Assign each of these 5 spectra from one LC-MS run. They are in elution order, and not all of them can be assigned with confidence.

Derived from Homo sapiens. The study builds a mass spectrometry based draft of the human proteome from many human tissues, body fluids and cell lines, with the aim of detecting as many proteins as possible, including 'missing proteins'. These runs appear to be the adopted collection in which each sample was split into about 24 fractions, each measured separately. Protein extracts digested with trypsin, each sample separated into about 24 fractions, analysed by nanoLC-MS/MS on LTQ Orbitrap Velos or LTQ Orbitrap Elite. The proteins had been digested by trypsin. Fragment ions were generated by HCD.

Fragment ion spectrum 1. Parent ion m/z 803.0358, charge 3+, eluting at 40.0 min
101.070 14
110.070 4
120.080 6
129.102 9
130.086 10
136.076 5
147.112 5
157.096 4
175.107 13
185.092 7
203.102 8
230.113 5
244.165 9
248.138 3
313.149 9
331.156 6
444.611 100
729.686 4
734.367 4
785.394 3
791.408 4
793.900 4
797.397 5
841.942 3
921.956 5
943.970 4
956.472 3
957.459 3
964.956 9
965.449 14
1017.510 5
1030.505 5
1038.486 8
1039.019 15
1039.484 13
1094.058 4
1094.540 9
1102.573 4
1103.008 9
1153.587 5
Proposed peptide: TTQFSC(cam)TLGEKFEETTADGRK isolated at M+1 - 80% or TTQ(deam)FSC(cam)TLGEKFEETTADGRK - 10%
The 1 Da shift has two readings: isotope or deamidation.
Identified fragments, taking the likeliest candidate:
mz,ion
147.112,y1
734.367,y13²⁺
964.956,y17²⁺
1038.486,y18²⁺
203.102,b2
331.156,b3
129.102,y1-H2O
130.086,y1-NH3
185.092,b2-H2O
313.149,b3-H2O
175.107,a2
101.070,Q immonium
120.080,F immonium

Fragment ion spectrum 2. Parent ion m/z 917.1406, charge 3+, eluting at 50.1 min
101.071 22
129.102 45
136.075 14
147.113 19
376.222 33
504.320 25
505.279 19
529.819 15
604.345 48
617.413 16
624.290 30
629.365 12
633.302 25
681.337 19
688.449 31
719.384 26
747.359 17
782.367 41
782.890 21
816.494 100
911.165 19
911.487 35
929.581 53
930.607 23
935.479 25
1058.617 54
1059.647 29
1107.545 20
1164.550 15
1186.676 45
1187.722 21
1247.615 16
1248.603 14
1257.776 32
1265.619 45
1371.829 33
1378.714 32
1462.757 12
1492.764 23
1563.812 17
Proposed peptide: KAFSAVDTDGN(deam)GTINAQELGAALKATGK - 70% or KAFSAVDTDGNGTINAQELGAALKATGK isolated at M+1 - 10% or KAFSAVDTDGNGTIN(deam)AQELGAALKATGK - 5%
Identified fragments, taking the likeliest candidate:
mz,ion
147.113,y1
376.222,y4
504.320,y5
688.449,y7
816.494,y9
929.581,y10
1058.617,y11
529.819,y11²⁺
1186.676,y12
629.365,y13²⁺
505.279,b5
604.345,b6
719.384,b7
782.367,b16²⁺
129.102,y1-H2O
624.290,b13-H2O²⁺
101.071,Q immonium

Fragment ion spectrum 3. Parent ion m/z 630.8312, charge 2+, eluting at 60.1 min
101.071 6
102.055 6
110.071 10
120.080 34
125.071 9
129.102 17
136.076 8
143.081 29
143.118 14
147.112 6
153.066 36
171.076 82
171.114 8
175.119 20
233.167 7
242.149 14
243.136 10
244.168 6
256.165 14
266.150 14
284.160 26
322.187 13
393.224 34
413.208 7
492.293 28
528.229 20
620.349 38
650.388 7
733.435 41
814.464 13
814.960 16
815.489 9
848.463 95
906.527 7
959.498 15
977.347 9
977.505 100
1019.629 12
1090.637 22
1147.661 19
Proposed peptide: (ac)-AGLEDLQVAFR - 99%
Identified fragments:
mz,ion
175.119,y1
322.187,y2
393.224,y3
492.293,y4
620.349,y5
733.435,y6
848.463,y7
977.505,y8
171.076,b2
284.160,b3
413.208,b4
528.229,b5
959.498,y8-H2O
153.066,b2-H2O
266.150,b3-H2O
143.081,a2
256.165,a3
143.118,int(GL-CO)
171.114,int(GL)
242.149,int(LQ)
243.136,int(LE)
101.071,Q immonium
102.055,E immonium
120.080,F immonium

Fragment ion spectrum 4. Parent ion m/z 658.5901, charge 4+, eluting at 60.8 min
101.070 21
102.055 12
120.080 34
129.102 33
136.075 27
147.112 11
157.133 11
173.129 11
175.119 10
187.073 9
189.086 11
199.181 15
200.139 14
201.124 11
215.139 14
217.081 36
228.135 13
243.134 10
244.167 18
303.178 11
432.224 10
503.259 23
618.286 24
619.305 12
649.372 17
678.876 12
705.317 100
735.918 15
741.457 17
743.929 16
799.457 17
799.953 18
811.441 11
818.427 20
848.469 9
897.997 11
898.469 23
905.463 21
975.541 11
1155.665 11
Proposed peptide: SEIDNVKKQISNLQQSISDAEQR isolated at M+1 - 75% or something unlisted - 25%
Identified fragments:
mz,ion
175.119,y1
303.178,y2
432.224,y3
503.259,y4
618.286,y5
705.317,y6
217.081,b2
898.469,b16-NH3²⁺
189.086,a2
101.070,Q immonium
102.055,E immonium

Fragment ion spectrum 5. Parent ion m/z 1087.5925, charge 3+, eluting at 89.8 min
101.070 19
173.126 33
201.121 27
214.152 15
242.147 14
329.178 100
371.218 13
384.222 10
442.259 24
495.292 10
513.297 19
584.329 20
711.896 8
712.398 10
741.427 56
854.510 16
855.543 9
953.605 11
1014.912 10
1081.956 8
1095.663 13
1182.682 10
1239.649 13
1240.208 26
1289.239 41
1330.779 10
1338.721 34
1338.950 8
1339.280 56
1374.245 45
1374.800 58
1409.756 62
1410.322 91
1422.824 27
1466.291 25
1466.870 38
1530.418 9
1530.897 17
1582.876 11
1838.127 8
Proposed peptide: TVQIAAVVDVIRELGIC(cam)PDDAAVIPIKNNR isolated at M+1 - 90%
Identified fragments:
mz,ion
741.427,y6
371.218,y6²⁺
854.510,y7
1095.663,y10
1239.649,y22²⁺
1338.721,y24²⁺
1374.245,y25²⁺
1409.756,y26²⁺
1466.291,y27²⁺
201.121,b2
329.178,b3
442.259,b4
513.297,b5
584.329,b6
495.292,b5-H2O
173.126,a2
214.152,int(QI-CO)
242.147,int(QI)
384.222,int(QIAA)
101.070,Q immonium